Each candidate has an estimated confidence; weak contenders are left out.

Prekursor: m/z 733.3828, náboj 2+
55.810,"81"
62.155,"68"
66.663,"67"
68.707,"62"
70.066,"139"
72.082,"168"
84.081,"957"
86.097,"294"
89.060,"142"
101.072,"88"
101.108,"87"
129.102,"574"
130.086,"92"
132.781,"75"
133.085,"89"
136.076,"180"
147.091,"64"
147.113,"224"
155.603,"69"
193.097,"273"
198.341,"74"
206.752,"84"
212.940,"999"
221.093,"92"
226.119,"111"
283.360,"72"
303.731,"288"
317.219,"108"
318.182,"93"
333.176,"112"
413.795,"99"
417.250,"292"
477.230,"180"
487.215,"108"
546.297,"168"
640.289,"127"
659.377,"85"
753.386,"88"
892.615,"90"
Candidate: KDQDLILYGSGEK, probability 99%
Mods: none
Formula: C64H104N16O23
Matched intensity: 46%
Source protein: UvrABC system protein A (uvrA, A0ABN9YX64)
Location: 350-362
Observed mass: 1464.751 Da
Peak identities: Imm-K-NH3 = 84.081; Imm-L/I = 86.097; Imm-Q = 101.072; a1 = 101.108; y1-H2O = 129.102; y1-NH3 = 130.086; Imm-Y = 136.076; y1 = 147.113; b2-H2O = 226.119; y3 = 333.176; y5 = 477.230; b4 = 487.215; y6 = 640.289; y7 = 753.386

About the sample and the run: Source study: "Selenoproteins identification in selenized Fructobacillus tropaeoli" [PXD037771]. The biological source of the sample is Fructobacillus tropaeoli. The protease used was trypsin. Setup: Q Exactive HF, HCD.